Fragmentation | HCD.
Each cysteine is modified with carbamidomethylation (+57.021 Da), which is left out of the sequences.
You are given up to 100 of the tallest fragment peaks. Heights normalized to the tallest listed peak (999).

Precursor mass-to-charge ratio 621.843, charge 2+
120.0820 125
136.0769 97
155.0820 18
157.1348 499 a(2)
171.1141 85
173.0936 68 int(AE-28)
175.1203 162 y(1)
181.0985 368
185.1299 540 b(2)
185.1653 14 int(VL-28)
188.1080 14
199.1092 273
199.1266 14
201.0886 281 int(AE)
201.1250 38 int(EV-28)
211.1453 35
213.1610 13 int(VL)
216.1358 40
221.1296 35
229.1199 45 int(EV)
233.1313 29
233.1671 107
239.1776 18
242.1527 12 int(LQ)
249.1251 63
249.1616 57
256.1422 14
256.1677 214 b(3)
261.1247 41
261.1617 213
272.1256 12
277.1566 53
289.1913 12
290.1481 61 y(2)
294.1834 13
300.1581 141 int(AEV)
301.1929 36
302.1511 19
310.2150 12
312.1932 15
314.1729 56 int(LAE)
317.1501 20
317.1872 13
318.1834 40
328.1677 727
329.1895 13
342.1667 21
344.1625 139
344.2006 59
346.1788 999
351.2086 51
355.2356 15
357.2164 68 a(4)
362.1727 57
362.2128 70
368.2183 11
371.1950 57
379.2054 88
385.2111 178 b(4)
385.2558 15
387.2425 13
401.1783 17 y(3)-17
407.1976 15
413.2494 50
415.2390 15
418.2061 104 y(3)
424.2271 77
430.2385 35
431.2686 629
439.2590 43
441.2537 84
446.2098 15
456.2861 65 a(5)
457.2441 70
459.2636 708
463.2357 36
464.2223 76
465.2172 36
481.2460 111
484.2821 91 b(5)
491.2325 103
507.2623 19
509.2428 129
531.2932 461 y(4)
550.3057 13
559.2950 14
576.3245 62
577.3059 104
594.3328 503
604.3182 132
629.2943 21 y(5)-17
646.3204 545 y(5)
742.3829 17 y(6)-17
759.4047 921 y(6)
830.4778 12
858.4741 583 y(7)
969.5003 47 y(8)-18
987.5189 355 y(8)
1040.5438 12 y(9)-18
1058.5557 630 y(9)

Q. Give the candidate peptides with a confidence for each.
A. ALAEVLDLQDR
Match confidence: 99%
Could also be: none in contention

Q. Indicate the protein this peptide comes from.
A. Agouti-related protein (AGRP, O00253), residues 69 to 79.